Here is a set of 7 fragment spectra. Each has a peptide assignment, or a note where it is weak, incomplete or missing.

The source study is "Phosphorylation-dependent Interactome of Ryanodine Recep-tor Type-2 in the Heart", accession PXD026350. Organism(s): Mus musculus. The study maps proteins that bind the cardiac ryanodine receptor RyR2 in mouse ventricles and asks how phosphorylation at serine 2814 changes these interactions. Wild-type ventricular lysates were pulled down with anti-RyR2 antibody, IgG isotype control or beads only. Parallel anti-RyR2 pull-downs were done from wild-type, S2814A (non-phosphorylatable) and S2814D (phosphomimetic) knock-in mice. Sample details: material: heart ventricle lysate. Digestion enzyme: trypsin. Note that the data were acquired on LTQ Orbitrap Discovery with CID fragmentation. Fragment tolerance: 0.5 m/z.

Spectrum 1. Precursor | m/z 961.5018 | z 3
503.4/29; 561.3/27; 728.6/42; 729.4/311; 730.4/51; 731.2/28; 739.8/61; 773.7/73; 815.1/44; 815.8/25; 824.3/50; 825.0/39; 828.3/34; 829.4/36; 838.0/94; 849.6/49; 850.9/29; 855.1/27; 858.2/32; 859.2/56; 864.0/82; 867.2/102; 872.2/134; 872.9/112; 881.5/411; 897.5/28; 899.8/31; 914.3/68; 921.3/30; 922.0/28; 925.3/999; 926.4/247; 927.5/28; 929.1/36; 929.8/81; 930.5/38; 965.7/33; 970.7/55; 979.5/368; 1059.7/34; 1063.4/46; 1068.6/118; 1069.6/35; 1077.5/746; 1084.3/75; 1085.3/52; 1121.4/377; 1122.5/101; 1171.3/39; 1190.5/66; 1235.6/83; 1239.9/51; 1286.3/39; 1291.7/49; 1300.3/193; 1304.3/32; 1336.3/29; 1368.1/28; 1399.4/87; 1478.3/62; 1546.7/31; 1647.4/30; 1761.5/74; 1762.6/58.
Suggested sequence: [+57.0215]-LIPHNPNAGLSDLM[+15.9949]TNPVPVPEVQEK
Confidence: 40%
Not ruled out: LIPH[+57.0215]NPNAGLSDLM[+15.9949]TNPVPVPEVQEK (confidence 5%)
Localization is not certain.
Fragment annotation (top candidate):
503.4/29 ?; 561.3/27 y10++; 728.6/42 ?; 729.4/311 y6 or b6; 730.4/51 ?; 731.2/28 ?; 739.8/61 ?; 773.7/73 b14++; 815.1/44 ?; 815.8/25 ?; 824.3/50 b15++; 825.0/39 ?; 828.3/34 y7; 829.4/36 ?; 838.0/94 ?; 849.6/49 ?; 850.9/29 ?; 855.1/27 ?; 858.2/32 ?; 859.2/56 ?; 864.0/82 ?; 867.2/102 y24+++; 872.2/134 b16-H2O++; 872.9/112 ?; 881.5/411 b16++; 897.5/28 ?; 899.8/31 y16++; 914.3/68 b8; 921.3/30 ?; 922.0/28 ?; 925.3/999 y8; 926.4/247 y8 M+1; 927.5/28 ?; 929.1/36 ?; 929.8/81 b17++; 930.5/38 ?; 965.7/33 ?; 970.7/55 ?; 979.5/368 b18++; 1059.7/34 ?; 1063.4/46 ?; 1068.6/118 b20-H2O++ or y20-H2O++; 1069.6/35 ?; 1077.5/746 y20++ or b20++; 1084.3/75 b10; 1085.3/52 b10 M+1; 1121.4/377 y10; 1122.5/101 y10 M+1; 1171.3/39 b11; 1190.5/66 b22++; 1235.6/83 y11; 1239.9/51 b23++; 1286.3/39 ?; 1291.7/49 ?; 1300.3/193 y24++; 1304.3/32 ?; 1336.3/29 ?; 1368.1/28 ?; 1399.4/87 b13; 1478.3/62 ?; 1546.7/31 b14; 1647.4/30 ?; 1761.5/74 b16; 1762.6/58 b16 M+1.

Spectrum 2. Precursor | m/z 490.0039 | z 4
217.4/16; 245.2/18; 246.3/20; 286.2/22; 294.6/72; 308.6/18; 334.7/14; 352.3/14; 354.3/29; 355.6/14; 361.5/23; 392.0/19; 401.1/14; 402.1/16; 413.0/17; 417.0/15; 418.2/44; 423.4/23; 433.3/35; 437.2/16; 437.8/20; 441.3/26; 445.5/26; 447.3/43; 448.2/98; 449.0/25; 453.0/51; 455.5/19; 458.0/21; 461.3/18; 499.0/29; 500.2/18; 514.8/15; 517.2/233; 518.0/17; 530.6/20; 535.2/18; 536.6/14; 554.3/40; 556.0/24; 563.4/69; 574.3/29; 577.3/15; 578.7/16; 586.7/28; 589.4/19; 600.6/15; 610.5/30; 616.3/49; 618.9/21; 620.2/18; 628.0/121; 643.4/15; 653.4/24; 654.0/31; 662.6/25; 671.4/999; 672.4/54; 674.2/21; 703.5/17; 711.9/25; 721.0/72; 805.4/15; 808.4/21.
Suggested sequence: KAAM[+15.9949]VVSEEDH[+57.0215]LKAEAR
Confidence: 65%
Not ruled out: none close
Fragment annotation:
217.4/16 ?; 245.2/18 ?; 246.3/20 ?; 286.2/22 ?; 294.6/72 ?; 308.6/18 ?; 334.7/14 ?; 352.3/14 ?; 354.3/29 ?; 355.6/14 ?; 361.5/23 ?; 392.0/19 ?; 401.1/14 ?; 402.1/16 ?; 413.0/17 ?; 417.0/15 ?; 418.2/44 b4; 423.4/23 ?; 433.3/35 ?; 437.2/16 ?; 437.8/20 ?; 441.3/26 ?; 445.5/26 ?; 447.3/43 ?; 448.2/98 y11+++; 449.0/25 ?; 453.0/51 ?; 455.5/19 ?; 458.0/21 ?; 461.3/18 ?; 499.0/29 ?; 500.2/18 ?; 514.8/15 ?; 517.2/233 b5; 518.0/17 ?; 530.6/20 ?; 535.2/18 ?; 536.6/14 ?; 554.3/40 ?; 556.0/24 ?; 563.4/69 y9++; 574.3/29 y5; 577.3/15 ?; 578.7/16 ?; 586.7/28 ?; 589.4/19 ?; 600.6/15 ?; 610.5/30 ?; 616.3/49 b6; 618.9/21 ?; 620.2/18 ?; 628.0/121 y10++; 643.4/15 ?; 653.4/24 ?; 654.0/31 ?; 662.6/25 ?; 671.4/999 y11++; 672.4/54 ?; 674.2/21 ?; 703.5/17 ?; 711.9/25 ?; 721.0/72 y12++; 805.4/15 ?; 808.4/21 ?.

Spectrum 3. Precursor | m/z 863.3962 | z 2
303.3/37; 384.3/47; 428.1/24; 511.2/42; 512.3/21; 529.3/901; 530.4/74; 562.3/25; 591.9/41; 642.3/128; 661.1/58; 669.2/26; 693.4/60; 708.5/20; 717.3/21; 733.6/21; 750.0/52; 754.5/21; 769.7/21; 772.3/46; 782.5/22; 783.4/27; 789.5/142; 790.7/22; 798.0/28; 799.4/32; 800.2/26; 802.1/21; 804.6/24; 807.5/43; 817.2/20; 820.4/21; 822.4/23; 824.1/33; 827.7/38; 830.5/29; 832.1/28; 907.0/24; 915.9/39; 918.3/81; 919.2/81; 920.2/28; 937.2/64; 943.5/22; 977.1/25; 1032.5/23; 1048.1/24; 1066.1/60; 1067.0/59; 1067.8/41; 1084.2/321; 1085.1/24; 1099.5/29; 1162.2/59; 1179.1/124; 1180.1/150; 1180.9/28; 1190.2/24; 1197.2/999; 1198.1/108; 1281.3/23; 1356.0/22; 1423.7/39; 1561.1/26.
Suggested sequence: [+57.0215]-DSGQFTDEFLPEQR
Confidence: 70%
Not ruled out: none close
Fragment annotation:
303.3/37 ?; 384.3/47 ?; 428.1/24 b4-NH3; 511.2/42 y4-H2O; 512.3/21 ?; 529.3/901 y4; 530.4/74 y4 M+1; 562.3/25 ?; 591.9/41 ?; 642.3/128 y5; 661.1/58 ?; 669.2/26 ?; 693.4/60 b6; 708.5/20 ?; 717.3/21 ?; 733.6/21 ?; 750.0/52 ?; 754.5/21 ?; 769.7/21 ?; 772.3/46 y6-NH3; 782.5/22 ?; 783.4/27 ?; 789.5/142 y6; 790.7/22 y6 M+1; 798.0/28 ?; 799.4/32 ?; 800.2/26 ?; 802.1/21 ?; 804.6/24 ?; 807.5/43 ?; 817.2/20 ?; 820.4/21 ?; 822.4/23 ?; 824.1/33 ?; 827.7/38 ?; 830.5/29 ?; 832.1/28 ?; 907.0/24 ?; 915.9/39 ?; 918.3/81 y7; 919.2/81 ?; 920.2/28 ?; 937.2/64 b8; 943.5/22 ?; 977.1/25 ?; 1032.5/23 ?; 1048.1/24 ?; 1066.1/60 ?; 1067.0/59 ?; 1067.8/41 ?; 1084.2/321 b9; 1085.1/24 b9 M+1; 1099.5/29 ?; 1162.2/59 ?; 1179.1/124 ?; 1180.1/150 ?; 1180.9/28 ?; 1190.2/24 ?; 1197.2/999 b10; 1198.1/108 b10 M+1; 1281.3/23 ?; 1356.0/22 ?; 1423.7/39 b12; 1561.1/26 ?.

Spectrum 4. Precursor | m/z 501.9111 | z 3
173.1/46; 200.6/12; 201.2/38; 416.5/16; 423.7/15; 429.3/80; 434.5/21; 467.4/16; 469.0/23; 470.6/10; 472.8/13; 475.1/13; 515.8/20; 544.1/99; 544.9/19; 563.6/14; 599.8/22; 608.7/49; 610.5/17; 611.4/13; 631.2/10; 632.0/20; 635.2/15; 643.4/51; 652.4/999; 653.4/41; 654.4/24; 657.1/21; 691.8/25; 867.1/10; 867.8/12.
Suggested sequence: SLSEGYPTAQH[+57.0215]EK
Confidence: 60%
Not ruled out: SLSEGYPTAQHE[+57.0215]K (confidence 10%)
Localization is not certain.
Fragment annotation (top candidate):
173.1/46 a2; 200.6/12 ?; 201.2/38 b2; 416.5/16 ?; 423.7/15 ?; 429.3/80 y11-H2O+++; 434.5/21 y7++; 467.4/16 ?; 469.0/23 ?; 470.6/10 ?; 472.8/13 ?; 475.1/13 ?; 515.8/20 ?; 544.1/99 y9++; 544.9/19 ?; 563.6/14 ?; 599.8/22 y10-H2O++; 608.7/49 y10++; 610.5/17 ?; 611.4/13 ?; 631.2/10 ?; 632.0/20 ?; 635.2/15 ?; 643.4/51 y11-H2O++; 652.4/999 y11++; 653.4/41 ?; 654.4/24 ?; 657.1/21 ?; 691.8/25 ?; 867.1/10 ?; 867.8/12 ?.

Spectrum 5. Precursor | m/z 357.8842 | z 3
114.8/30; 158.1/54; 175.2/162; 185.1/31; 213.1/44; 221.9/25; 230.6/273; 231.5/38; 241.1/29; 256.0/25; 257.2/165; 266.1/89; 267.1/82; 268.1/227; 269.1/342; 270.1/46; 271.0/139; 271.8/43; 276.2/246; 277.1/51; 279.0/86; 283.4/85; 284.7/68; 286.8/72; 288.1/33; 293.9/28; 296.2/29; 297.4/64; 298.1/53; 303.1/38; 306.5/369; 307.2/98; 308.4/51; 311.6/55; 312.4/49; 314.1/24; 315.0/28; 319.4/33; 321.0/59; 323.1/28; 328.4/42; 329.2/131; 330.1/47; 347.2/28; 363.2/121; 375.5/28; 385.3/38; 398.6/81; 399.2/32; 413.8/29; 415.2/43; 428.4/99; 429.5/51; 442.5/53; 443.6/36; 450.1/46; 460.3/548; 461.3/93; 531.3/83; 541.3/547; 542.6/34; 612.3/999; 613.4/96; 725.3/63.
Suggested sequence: [+57.0215]-VRDIAIATR
Confidence: 70%
Not ruled out: none close
Fragment annotation:
114.8/30 ?; 158.1/54 y1-NH3; 175.2/162 y1; 185.1/31 ?; 213.1/44 ?; 221.9/25 ?; 230.6/273 y4++; 231.5/38 ?; 241.1/29 ?; 256.0/25 ?; 257.2/165 y5-H2O++; 266.1/89 y5++; 267.1/82 ?; 268.1/227 ?; 269.1/342 ?; 270.1/46 ?; 271.0/139 b4++; 271.8/43 ?; 276.2/246 y2; 277.1/51 ?; 279.0/86 ?; 283.4/85 ?; 284.7/68 ?; 286.8/72 ?; 288.1/33 ?; 293.9/28 ?; 296.2/29 b2-NH3; 297.4/64 ?; 298.1/53 ?; 303.1/38 ?; 306.5/369 ?; 307.2/98 b5++; 308.4/51 ?; 311.6/55 ?; 312.4/49 ?; 314.1/24 ?; 315.0/28 ?; 319.4/33 ?; 321.0/59 ?; 323.1/28 ?; 328.4/42 ?; 329.2/131 y3-H2O; 330.1/47 ?; 347.2/28 y3; 363.2/121 b6++; 375.5/28 ?; 385.3/38 ?; 398.6/81 b7++; 399.2/32 ?; 413.8/29 ?; 415.2/43 ?; 428.4/99 b3; 429.5/51 ?; 442.5/53 ?; 443.6/36 ?; 450.1/46 ?; 460.3/548 y4; 461.3/93 y4 M+1; 531.3/83 y5; 541.3/547 b4; 542.6/34 ?; 612.3/999 b5; 613.4/96 b5 M+1; 725.3/63 ?.

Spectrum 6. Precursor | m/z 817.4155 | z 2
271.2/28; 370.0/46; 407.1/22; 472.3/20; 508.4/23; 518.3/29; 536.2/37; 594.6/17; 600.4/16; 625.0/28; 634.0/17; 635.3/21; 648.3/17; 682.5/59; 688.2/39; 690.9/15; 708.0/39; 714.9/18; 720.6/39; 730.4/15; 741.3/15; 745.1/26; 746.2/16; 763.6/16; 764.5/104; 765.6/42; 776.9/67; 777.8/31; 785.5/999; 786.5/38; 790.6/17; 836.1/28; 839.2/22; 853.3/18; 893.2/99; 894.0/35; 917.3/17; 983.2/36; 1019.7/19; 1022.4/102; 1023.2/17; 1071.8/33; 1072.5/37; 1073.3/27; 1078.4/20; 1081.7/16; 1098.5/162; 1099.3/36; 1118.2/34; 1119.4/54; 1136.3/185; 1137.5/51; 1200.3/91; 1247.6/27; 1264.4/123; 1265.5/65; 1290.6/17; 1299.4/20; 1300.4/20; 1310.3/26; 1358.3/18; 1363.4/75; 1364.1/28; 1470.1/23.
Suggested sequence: [+57.0215]-VNVKNEEIDEM[+15.9949]IK
Confidence: 70%
Not ruled out: none close
Fragment annotation:
271.2/28 b2; 370.0/46 b3; 407.1/22 y3; 472.3/20 ?; 508.4/23 ?; 518.3/29 ?; 536.2/37 y4; 594.6/17 ?; 600.4/16 ?; 625.0/28 ?; 634.0/17 ?; 635.3/21 ?; 648.3/17 ?; 682.5/59 ?; 688.2/39 ?; 690.9/15 ?; 708.0/39 ?; 714.9/18 ?; 720.6/39 ?; 730.4/15 ?; 741.3/15 ?; 745.1/26 ?; 746.2/16 ?; 763.6/16 ?; 764.5/104 y6; 765.6/42 y6 M+1; 776.9/67 ?; 777.8/31 ?; 785.5/999 ?; 786.5/38 ?; 790.6/17 ?; 836.1/28 ?; 839.2/22 ?; 853.3/18 ?; 893.2/99 y7; 894.0/35 y7 M+1; 917.3/17 ?; 983.2/36 b8; 1019.7/19 ?; 1022.4/102 y8; 1023.2/17 y8 M+1; 1071.8/33 ?; 1072.5/37 ?; 1073.3/27 ?; 1078.4/20 ?; 1081.7/16 ?; 1098.5/162 b9; 1099.3/36 b9 M+1; 1118.2/34 y9-H2O; 1119.4/54 y9-NH3; 1136.3/185 y9; 1137.5/51 y9 M+1; 1200.3/91 ?; 1247.6/27 y10-NH3; 1264.4/123 y10; 1265.5/65 y10 M+1; 1290.6/17 ?; 1299.4/20 ?; 1300.4/20 ?; 1310.3/26 ?; 1358.3/18 ?; 1363.4/75 y11; 1364.1/28 ?; 1470.1/23 ?.

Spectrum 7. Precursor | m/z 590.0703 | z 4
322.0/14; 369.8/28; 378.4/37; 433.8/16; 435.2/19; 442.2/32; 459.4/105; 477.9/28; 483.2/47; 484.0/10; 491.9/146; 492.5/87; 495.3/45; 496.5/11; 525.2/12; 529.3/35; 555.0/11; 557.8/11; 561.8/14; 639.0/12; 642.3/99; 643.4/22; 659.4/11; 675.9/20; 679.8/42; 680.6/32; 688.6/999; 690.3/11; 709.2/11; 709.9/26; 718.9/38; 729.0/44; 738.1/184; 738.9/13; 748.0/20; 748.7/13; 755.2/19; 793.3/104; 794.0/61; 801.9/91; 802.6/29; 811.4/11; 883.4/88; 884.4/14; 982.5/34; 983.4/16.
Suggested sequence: RLPQFLQVPSNHEH[+57.0215]IEVTR
Confidence: 30%
Not ruled out: RLPQFLQVPSNHEHIE[+57.0215]VTR (confidence 5%)
Localization is not certain.
Fragment annotation (top candidate):
322.0/14 ?; 369.8/28 ?; 378.4/37 b6++; 433.8/16 ?; 435.2/19 ?; 442.2/32 b7++; 459.4/105 y11+++; 477.9/28 ?; 483.2/47 ?; 484.0/10 ?; 491.9/146 b8++; 492.5/87 y12+++; 495.3/45 b4; 496.5/11 ?; 525.2/12 ?; 529.3/35 ?; 555.0/11 ?; 557.8/11 ?; 561.8/14 ?; 639.0/12 ?; 642.3/99 b5; 643.4/22 b5 M+1; 659.4/11 ?; 675.9/20 ?; 679.8/42 ?; 680.6/32 ?; 688.6/999 y11++; 690.3/11 ?; 709.2/11 ?; 709.9/26 ?; 718.9/38 ?; 729.0/44 ?; 738.1/184 y12++; 738.9/13 ?; 748.0/20 ?; 748.7/13 ?; 755.2/19 ?; 793.3/104 ?; 794.0/61 ?; 801.9/91 y13++; 802.6/29 ?; 811.4/11 ?; 883.4/88 b7; 884.4/14 b7 M+1; 982.5/34 b8; 983.4/16 b8 M+1.